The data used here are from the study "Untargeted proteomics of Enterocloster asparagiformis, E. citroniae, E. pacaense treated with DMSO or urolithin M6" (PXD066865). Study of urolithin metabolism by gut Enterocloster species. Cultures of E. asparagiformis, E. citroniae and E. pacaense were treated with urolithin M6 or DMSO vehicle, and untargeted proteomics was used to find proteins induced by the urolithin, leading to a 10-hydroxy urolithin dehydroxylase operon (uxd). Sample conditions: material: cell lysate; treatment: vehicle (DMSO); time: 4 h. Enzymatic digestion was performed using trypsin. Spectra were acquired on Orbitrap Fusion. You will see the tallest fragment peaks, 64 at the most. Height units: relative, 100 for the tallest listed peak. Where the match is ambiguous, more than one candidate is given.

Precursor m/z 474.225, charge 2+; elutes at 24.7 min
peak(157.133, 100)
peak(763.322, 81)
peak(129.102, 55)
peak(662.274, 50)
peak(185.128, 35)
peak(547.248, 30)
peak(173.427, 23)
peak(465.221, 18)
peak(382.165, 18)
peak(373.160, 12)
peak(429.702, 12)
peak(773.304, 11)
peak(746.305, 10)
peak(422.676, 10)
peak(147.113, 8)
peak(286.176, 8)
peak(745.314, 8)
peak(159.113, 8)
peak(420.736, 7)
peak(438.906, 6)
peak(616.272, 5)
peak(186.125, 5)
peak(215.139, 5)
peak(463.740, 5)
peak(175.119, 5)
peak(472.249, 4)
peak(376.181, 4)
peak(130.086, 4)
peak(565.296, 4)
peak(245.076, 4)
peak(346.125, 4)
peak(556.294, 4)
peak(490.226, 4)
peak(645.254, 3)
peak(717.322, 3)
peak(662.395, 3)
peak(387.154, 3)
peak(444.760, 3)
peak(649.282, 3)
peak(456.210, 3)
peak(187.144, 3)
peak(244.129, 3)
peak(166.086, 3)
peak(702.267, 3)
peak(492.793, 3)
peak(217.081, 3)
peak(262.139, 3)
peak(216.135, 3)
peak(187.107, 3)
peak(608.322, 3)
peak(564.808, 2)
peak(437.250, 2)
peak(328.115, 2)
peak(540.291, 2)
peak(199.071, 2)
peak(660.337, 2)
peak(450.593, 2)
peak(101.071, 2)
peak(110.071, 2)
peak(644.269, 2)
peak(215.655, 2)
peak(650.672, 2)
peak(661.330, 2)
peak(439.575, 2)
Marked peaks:
| m/z | ion |
|---|---|
| 147.113 | y1 +K |
| 262.139 | y2 +D |
| 376.181 | y3 +N |
| 662.274 | y6 +NGD |
| 763.322 | y7 +T |
| 382.165 | y7^2+ |
| 185.128 | b2 +AL |
| 286.176 | b3 +T |
| 129.102 | y1-H2O |
| 130.086 | y1-NH3 |
| 244.129 | y2-H2O |
| 644.269 | y6-H2O |
| 645.254 | y6-NH3 |
| 745.314 | y7-H2O |
| 373.160 | y7-H2O^2+ |
| 429.702 | y8-H2O^2+ |
| 157.133 | a2 |
| 465.221 | p-H2O^2+ |
| 187.144 | internal-LT-CO |
| 215.139 | internal-LT |
Call: ALTNGDNDK (99%)
Modified residues: none; Chemical formula: C37H62N12O17; Explained intensity: 67%; Bond coverage: 5 of 8; Order not fixed by the main ion series: A1-L2, N4-D6